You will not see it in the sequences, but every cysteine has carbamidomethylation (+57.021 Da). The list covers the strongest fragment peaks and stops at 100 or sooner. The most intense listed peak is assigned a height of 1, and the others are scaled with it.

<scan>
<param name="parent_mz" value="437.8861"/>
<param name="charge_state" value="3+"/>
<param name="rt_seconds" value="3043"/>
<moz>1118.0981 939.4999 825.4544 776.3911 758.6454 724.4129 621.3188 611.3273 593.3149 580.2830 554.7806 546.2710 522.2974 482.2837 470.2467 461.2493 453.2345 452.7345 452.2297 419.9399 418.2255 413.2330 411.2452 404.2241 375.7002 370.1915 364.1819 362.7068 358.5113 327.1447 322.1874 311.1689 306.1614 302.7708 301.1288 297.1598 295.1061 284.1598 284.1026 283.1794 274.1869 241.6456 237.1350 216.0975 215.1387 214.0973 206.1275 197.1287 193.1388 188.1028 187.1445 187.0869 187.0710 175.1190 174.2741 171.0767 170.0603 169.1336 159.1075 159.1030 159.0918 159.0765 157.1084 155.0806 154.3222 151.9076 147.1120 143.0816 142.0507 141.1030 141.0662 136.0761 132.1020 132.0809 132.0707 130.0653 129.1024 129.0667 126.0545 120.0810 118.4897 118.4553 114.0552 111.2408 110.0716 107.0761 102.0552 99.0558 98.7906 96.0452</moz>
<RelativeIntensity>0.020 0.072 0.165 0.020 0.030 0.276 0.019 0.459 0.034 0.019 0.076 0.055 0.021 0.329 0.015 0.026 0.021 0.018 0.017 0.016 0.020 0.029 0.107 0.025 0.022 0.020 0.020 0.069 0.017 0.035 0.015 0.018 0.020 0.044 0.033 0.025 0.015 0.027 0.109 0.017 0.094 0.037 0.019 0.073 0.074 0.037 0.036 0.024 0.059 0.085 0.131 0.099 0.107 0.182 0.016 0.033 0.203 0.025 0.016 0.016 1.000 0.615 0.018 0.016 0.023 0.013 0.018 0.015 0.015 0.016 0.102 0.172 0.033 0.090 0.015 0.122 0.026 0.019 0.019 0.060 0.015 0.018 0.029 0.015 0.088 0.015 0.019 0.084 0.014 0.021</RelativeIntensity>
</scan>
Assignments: y1 (175.1190), y2 (274.1869), y3 (411.2452), y3 2+ (206.1275), y4 (482.2837), y4 2+ (241.6456), y5 (611.3273), y5 2+ (306.1614), y6 (724.4129), y6 2+ (362.7068), y7 (825.4544), y7 2+ (413.2330), y8 (939.4999), y8 2+ (470.2467), b2 (187.0710), y1-H2O (157.1084), y5-H2O (593.3149), y5-H2O 2+ (297.1598), y7-H2O 2+ (404.2241), y8-H2O 2+ (461.2493), y9-NH3 2+ (554.7806), a2 (159.0765), internal TL-CO (187.1445), internal NT-CO (188.1028), internal TL-H2O (197.1287), internal TL (215.1387), internal NT (216.0975), internal HV (237.1350), internal WN (301.1288), immonium E (102.0552), immonium H (110.0716), immonium W (159.0918)
Match: DAWNTLEAHVR (0.99)
Modified residues: none; Chemical formula: C57H86N18O18; Calculated mass: 1310.6367 Da; Explained intensity: 67%; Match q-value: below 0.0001; Source protein: Endonuclease (EndoG, Q7JXB9); Protein's organism: Drosophila melanogaster

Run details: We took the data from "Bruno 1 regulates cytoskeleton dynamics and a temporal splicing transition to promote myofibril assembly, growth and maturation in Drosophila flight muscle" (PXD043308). The biological source of the sample is Drosophila melanogaster. Conditions of this sample: material: flight muscle. Proteins were digested with trypsin. Peptides were fragmented with HCD and the spectra were recorded on Q Exactive HF.